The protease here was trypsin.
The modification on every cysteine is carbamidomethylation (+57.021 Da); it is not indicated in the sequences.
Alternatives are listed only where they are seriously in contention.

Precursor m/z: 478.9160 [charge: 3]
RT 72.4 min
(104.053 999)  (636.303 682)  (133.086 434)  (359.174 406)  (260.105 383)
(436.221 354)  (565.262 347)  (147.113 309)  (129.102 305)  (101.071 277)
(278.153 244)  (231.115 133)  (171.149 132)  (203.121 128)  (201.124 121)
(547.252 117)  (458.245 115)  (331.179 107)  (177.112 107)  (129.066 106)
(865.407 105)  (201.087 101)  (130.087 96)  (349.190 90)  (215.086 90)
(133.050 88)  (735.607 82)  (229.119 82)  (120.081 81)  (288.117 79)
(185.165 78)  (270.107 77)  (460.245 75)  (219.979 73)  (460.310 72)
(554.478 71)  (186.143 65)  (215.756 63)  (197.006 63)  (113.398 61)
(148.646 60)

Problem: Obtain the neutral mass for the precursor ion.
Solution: It comes to 1433.726 Da, via (m/z − 1.00728) × 3.

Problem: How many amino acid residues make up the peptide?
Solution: It contains 14 residues.

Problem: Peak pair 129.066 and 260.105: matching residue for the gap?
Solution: The gap is 131.039, which matches methionine (M), residue mass 131.040.

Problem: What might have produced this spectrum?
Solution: GAMVVIDIAESAMK (prob. 99%)

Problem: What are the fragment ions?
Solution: imm(M) 104.053, y6 636.303, b4 359.174, b3 260.105, y4 436.221, y5 565.262, y1 147.113, y1-H2O 129.102, a2 101.071, y2 278.153, int(MV) 231.115, int(MV-CO) 203.121, int(ID-CO) 201.124, y5-H2O 547.252, b5 458.245, y3-H2O 331.179, b2 129.066, int(AE) 201.087, y1-NH3 130.087, y3 349.190, int(ID) 229.119, int(AES) 288.117, int(AES-H2O) 270.107